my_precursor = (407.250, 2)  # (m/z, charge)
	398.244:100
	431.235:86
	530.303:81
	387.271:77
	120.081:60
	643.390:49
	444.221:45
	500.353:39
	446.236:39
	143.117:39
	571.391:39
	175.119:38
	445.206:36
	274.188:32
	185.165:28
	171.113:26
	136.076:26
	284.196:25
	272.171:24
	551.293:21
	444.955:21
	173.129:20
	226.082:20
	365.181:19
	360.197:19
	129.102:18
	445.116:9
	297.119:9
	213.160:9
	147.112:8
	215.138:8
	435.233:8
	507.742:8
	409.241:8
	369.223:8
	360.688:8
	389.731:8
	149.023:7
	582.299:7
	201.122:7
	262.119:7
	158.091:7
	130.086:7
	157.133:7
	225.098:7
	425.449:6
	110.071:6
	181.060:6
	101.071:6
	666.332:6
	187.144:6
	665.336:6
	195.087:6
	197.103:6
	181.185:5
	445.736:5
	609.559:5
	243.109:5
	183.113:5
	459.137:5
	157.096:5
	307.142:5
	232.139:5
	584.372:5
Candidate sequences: {"GLLVAQGR": "firm, 99%"}
Modified residues: none
Formula: C35H64N12O10
Explained intensity: 38%
Cleavages seen: 6 of 7
From protein: Angiotensinogen (AGT, P01019)
Specificity: one end was not made by the enzyme
Peak identities:
	398.244:100 [parent-18(2+)]
	431.235:86 [y4]
	530.303:81 [y5]
	387.271:77 [n/a]
	120.081:60 [n/a]
	643.390:49 [y6]
	444.221:45 [n/a]
	500.353:39 [n/a]
	446.236:39 [n/a]
	143.117:39 [a2]
	571.391:39 [n/a]
	175.119:38 [y1]
	445.206:36 [n/a]
	274.188:32 [n/a]
	185.165:28 [n/a]
	171.113:26 [b2]
	136.076:26 [n/a]
	284.196:25 [b3]
	272.171:24 [n/a]
	551.293:21 [n/a]
	444.955:21 [n/a]
	173.129:20 [n/a]
	226.082:20 [n/a]
	365.181:19 [n/a]
	360.197:19 [y3]
	129.102:18 [n/a]
	445.116:9 [n/a]
	297.119:9 [n/a]
	213.160:9 [n/a]
	147.112:8 [n/a]
	215.138:8 [n/a]
	435.233:8 [n/a]
	507.742:8 [n/a]
	409.241:8 [n/a]
	369.223:8 [n/a]
	360.688:8 [n/a]
	389.731:8 [n/a]
	149.023:7 [n/a]
	582.299:7 [n/a]
	201.122:7 [n/a]
	262.119:7 [n/a]
	158.091:7 [y1-17]
	130.086:7 [n/a]
	157.133:7 [n/a]
	225.098:7 [n/a]
	425.449:6 [n/a]
	110.071:6 [n/a]
	181.060:6 [n/a]
	101.071:6 [imm Q]
	666.332:6 [n/a]
	187.144:6 [n/a]
	665.336:6 [n/a]
	195.087:6 [n/a]
	197.103:6 [n/a]
	181.185:5 [n/a]
	445.736:5 [n/a]
	609.559:5 [n/a]
	243.109:5 [n/a]
	183.113:5 [n/a]
	459.137:5 [n/a]
	157.096:5 [n/a]
	307.142:5 [n/a]
	232.139:5 [y2]
	584.372:5 [n/a]

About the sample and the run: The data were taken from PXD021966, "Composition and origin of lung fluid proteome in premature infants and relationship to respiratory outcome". Sample from Homo sapiens. Sample conditions: material: tracheal aspirate; clinical group: intubated premature infant with lung injury. The digestion used trypsin. Spectra from Q Exactive, fragmentation method HCD.